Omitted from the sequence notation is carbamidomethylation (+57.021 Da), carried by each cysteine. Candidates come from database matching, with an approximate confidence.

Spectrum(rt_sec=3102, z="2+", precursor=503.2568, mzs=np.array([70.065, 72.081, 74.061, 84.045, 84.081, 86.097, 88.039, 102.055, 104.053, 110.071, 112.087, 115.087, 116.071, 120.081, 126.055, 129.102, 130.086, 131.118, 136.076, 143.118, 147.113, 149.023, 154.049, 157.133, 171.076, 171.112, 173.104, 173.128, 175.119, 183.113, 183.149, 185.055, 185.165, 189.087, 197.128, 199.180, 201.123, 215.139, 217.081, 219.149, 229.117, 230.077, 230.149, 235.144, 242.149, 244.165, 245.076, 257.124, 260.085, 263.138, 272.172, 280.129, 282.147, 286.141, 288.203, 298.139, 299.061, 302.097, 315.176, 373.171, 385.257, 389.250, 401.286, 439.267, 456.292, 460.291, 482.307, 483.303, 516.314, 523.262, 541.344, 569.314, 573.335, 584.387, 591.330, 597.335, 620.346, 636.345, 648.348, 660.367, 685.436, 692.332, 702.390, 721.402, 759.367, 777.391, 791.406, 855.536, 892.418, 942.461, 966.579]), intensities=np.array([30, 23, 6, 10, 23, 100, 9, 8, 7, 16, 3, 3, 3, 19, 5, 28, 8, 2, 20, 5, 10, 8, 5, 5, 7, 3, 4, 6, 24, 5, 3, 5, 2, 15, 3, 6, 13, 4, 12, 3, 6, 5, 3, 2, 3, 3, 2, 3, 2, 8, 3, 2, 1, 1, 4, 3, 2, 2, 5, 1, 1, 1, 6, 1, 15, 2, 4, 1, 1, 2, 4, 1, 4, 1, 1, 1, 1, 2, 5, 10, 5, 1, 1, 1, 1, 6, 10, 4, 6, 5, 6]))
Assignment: IDEGMATLR, firm, 99%
Molecular formula: C41H72N12O15S
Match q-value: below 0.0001
Measured neutral mass: 1004.499 Da
Order taken from the database: none
Fragment annotation:
74.061: T immonium
84.045: E-H2O immonium
86.097: L/I immonium
88.039: D immonium
102.055: E immonium
104.053: M immonium
112.087: R-NH3 immonium
175.119: y1
201.123: a2
229.117: b2
288.203: y2
302.097: int DEG
389.250: y3
460.291: y4
591.330: y5
648.348: y6
777.391: y7
892.418: y8

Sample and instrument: The specimen is from Schistosoma mansoni. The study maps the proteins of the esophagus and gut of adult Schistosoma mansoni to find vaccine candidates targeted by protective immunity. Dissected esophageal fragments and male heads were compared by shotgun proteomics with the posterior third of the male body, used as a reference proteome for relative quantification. Recorded for this sample: material: male head; time: adult, 45 days after mouse infection; sex: male. Protein cleavage by trypsin.